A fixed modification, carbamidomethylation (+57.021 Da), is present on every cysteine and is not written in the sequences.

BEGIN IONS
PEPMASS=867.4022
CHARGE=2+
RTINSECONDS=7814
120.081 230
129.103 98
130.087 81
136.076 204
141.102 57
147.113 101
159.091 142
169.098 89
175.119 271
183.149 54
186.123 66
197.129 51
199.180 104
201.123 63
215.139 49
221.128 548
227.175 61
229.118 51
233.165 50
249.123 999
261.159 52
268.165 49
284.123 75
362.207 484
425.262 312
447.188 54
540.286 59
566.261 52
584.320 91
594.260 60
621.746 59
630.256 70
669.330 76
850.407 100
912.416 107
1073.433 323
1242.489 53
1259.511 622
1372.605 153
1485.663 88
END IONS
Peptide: TFLIWCN[Deamidated]EEDHLR (fairly confident)
Theoretical neutral mass: 1732.7879 Da; Intensity explained: 74%; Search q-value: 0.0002; Protein: Probable arginine kinase F46H5.3 (F46H5.3, Q10454); Neutral mass: 1732.790 Da; Residues the ladder does not order: T1-F2, C6-E8, H11-L12
Explained peaks: 249.123 b2, 1259.511 y9, 221.128 a2, 362.207 b3, 1073.433 y8, 425.262 y3, 175.119 y1, 120.081 imm F, 1372.605 y10, 159.091 imm W, 199.180 int(LI-CO), 669.330 y5, 630.256 y9++, 227.175 int(LI), 540.286 y4, 621.746 y9-NH3++, 1242.489 y9-NH3, 261.159 int(FL), 233.165 int(FL-CO)

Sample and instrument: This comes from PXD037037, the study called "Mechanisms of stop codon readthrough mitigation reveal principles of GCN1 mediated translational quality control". The study covers Caenorhabditis elegans and Homo sapiens. The study examines how metazoan cells clear proteins made by stop codon readthrough into the 3′UTR, involving the BAG6 chaperone complex and the ribosome collision sensor GCN1. Proteomics covers affinity pull-downs (GFP-Trap interactome and mRNA pull-down of a YFP reporter) from C. elegans and samples from human HEK293 cells. Proteolysis: trypsin. Note that the data were acquired on Q Exactive HF with HCD fragmentation.